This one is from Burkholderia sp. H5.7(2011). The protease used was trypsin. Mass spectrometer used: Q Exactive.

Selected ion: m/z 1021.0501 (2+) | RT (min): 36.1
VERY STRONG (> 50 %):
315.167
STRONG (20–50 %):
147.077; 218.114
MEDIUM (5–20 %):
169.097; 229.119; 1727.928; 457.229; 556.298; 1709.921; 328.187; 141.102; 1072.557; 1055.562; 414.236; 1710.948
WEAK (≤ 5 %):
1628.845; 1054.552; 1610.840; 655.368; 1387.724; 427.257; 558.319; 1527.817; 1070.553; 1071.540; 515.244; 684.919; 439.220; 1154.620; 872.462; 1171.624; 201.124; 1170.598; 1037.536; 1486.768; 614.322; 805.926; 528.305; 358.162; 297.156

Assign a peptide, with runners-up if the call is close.
VEVEVVGTQEVQKTTVPAQ (99%)

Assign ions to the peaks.
- 315.167: y3
- 147.077: y1
- 218.114: y2
- 169.097: int(PA)
- 229.119: b2
- 457.229: b4
- 556.298: b5
- 328.187: b3
- 141.102: int(PA-CO)
- 414.236: y4
- 1610.840: b15-NH3
- 655.368: b6
- 427.257: int(VEVV)
- 439.220: b4-H2O
- 201.124: a2
- 805.926: b15-NH3++
- 528.305: a5
- 358.162: int(EVE)
- 297.156: y3-H2O